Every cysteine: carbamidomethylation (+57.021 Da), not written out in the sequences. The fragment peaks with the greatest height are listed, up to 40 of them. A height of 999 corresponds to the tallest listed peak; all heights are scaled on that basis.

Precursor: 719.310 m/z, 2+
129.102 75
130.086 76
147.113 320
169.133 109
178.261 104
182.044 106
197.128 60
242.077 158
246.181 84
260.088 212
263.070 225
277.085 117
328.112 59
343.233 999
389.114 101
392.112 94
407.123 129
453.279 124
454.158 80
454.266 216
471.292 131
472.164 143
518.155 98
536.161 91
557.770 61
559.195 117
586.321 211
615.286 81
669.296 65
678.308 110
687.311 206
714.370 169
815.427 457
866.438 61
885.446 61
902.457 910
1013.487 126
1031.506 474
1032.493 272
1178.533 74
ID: GSDM[+15.9949]ESTQDQPVK (confident)
Mods: oxidation on M4 | Molecular formula: C56H92N16O26S | Calculated monoisotopic mass: 1436.6089 Da | Intensity explained: 83% | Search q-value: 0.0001 | Protein match: Glycylpeptide N-tetradecanoyltransferase 1 (Nmt1, O70310) | Residues: 68-80 | Taxon: Mus musculus | Measured neutral mass: 1436.605 Da
Assigned peaks: {"129.102": "y1-H2O", "130.086": "y1-NH3", "147.113": "y1", "169.133": "internal PV-CO", "197.128": "internal PV", "242.077": "b3-H2O", "246.181": "y2", "260.088": "b3", "263.070": "internal DM[+15.9949]", "277.085": "internal M[+15.9949]E", "343.233": "y3", "389.114": "b4-H2O", "392.112": "internal DM[+15.9949]E", "407.123": "b4", "453.279": "y4-H2O", "454.266": "y4-NH3", "471.292": "y4", "472.164": "b5-CH4SO", "518.155": "b5-H2O", "536.161": "b5", "559.195": "b6-CH4SO", "586.321": "y5", "687.311": "prec-CH4SO^2", "815.427": "y7", "902.457": "y8", "1013.487": "y9-H2O", "1031.506": "y9", "1178.533": "y10"}

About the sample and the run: Organism(s): Mus musculus. Conditions of this sample: material: liver; time: adult; extract: 80S ribosome (monosome) proteins. Proteins were subjected to digestion with trypsin. Instrument = Orbitrap Fusion Lumos; fragmentation = HCD.